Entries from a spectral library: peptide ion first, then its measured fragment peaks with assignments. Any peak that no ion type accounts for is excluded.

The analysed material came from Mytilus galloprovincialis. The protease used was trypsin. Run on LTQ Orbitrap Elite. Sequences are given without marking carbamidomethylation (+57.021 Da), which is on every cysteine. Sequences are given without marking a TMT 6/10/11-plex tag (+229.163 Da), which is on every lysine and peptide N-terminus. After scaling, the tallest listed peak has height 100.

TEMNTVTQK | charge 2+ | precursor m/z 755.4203
230.170;100.0 whole tag
303.223;15.7 a1+
331.218;16.7 b1+
376.276;22.5 y1+
432.265;14.9 a2+
460.260;26.3 b2+
504.333;13.0 y2+
591.300;14.2 b3+
605.382;25.3 y3+
704.450;9.3 y4+
705.343;23.5 b4+
778.396;18.7 a5+
806.390;32.1 b5+
905.460;15.0 b6+
Confidence in the match: very high

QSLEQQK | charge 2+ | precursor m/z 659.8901
230.170;100.0 whole tag
330.234;15.0 a1+
358.228;23.5 b1+
376.275;25.8 y1+
417.265;7.9 a2+
427.248;3.0 b2-H2O+
487.306;3.5 y2-NH3+
504.333;11.6 y2+
530.349;10.3 a3+
540.332;2.4 b3-H2O+
558.345;17.3 b3+
615.367;5.4 y3-NH3+
632.392;12.5 y3+
687.385;26.7 b4+
761.435;14.2 y4+
815.446;15.4 b5+
874.517;7.5 y5+
943.501;5.8 b6+
Confidence in the match: very high